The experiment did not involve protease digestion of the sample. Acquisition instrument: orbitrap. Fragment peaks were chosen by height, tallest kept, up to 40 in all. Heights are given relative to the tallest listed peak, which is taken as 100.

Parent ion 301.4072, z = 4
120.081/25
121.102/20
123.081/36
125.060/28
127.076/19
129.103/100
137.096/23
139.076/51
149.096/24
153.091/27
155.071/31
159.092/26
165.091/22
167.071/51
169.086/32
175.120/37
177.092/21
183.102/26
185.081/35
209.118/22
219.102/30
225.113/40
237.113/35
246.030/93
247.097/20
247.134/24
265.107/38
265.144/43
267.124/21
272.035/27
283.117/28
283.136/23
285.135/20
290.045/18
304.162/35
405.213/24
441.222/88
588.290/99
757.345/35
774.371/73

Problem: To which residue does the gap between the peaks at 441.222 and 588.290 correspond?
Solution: They sit 147.068 apart, and that matches phenylalanine (F) (residue mass 147.068).

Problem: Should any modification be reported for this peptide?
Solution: Modifications to report: none.

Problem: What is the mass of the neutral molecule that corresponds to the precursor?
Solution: 1201.600 Da, i.e. (m/z − 1.00728) × 4.

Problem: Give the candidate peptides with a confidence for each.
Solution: VSNKWFHER 0.99

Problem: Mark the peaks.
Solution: {"imm F": 120.081, "imm W": 159.092, "y1": 175.120, "y2": 304.162, "y3": 441.222, "y4": 588.290, "y5-NH3": 757.345, "y5": 774.371}